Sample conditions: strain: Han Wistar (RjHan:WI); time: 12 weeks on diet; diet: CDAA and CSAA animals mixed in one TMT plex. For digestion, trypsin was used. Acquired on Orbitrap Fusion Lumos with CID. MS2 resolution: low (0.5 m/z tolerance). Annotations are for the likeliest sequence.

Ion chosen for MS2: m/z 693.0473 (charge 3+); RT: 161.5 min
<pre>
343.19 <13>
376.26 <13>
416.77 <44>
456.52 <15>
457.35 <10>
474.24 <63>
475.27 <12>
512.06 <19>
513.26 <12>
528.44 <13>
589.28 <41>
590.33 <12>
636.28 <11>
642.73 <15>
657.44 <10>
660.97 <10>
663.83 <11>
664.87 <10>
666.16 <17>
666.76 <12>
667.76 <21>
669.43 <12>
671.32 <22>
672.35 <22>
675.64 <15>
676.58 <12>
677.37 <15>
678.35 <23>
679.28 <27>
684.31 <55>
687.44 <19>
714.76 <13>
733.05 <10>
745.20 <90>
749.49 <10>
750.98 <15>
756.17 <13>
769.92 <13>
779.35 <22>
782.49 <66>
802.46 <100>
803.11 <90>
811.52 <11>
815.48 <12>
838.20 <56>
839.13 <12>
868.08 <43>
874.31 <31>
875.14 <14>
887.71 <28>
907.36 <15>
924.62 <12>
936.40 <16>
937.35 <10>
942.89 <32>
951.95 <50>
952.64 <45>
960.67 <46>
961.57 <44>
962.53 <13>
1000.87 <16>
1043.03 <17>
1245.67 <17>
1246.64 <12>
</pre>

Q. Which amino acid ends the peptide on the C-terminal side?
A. R, arginine.

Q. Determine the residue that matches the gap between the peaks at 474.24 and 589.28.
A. The separation is 115.04, consistent with aspartate (D) at residue mass 115.03.

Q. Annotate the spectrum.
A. b1 at 343.19, b5++ at 416.77, b2 or b6-H2O++ at 456.52, y4 at 474.24, y4 isotope at 475.27, y5 at 589.28, y5 isotope at 590.33, b11++ at 745.20, b12++ at 802.46, y14++ at 811.52, b5-NH3 at 815.48, b13++ at 838.20, y15++ at 868.08, b14++ at 887.71, y8 at 936.40, y8 isotope at 937.35, b15++ at 951.95, y11 at 1245.67, y11 isotope at 1246.64

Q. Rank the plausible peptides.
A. [TMT6plex]-LIGYRPLVTMDDAVER
Est. probability: 99%
Not ruled out: nothing close

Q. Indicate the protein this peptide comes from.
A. Sterol-4-alpha-carboxylate 3-dehydrogenase, decarboxylating (Nsdhl, Q5PPL3), residues 335 to 350.

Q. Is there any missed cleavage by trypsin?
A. None were missed.

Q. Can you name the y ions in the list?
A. y4, y5, y8, y11, y14 and y15.